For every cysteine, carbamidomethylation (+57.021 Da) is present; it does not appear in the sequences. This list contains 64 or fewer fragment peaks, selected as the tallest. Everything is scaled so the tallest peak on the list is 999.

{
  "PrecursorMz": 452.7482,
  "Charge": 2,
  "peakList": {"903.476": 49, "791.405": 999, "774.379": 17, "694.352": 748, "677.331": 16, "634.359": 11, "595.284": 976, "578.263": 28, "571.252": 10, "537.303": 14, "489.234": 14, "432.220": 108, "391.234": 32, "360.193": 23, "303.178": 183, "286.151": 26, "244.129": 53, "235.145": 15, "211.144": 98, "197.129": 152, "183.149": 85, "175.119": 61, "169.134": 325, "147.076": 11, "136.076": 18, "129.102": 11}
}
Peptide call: LPVYEQR
Match confidence: 99%
Mods: none
Molecular formula: C41H65N11O12
Calculated monoisotopic mass: 903.4814 Da
Explained intensity: 95%
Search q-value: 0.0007
Precursor neutral mass: 903.482 Da
Annotated peaks: 175.119 -> y1, 303.178 -> y2, 432.220 -> y3, 595.284 -> y4, 694.352 -> y5, 791.405 -> y6, 211.144 -> b2, 286.151 -> y2-NH3, 578.263 -> y4-NH3, 677.331 -> y5-NH3, 774.379 -> y6-NH3, 183.149 -> a2, 169.134 -> int PV-CO, 197.129 -> int PV, 360.193 -> int PVY, 489.234 -> int PVYE, 136.076 -> Y immonium

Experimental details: Species in the dataset: Spodoptera frugiperda and Trichoplusia ni. The sample: strain: High Five; material: cells; extract: tryptic peptides, high pH reversed-phase prefractionated; method: MaxQuant Andromeda peak list, HCD FTMS. The proteins had been digested by trypsin. The software merged each recognised isotope cluster into one peak at charge 1.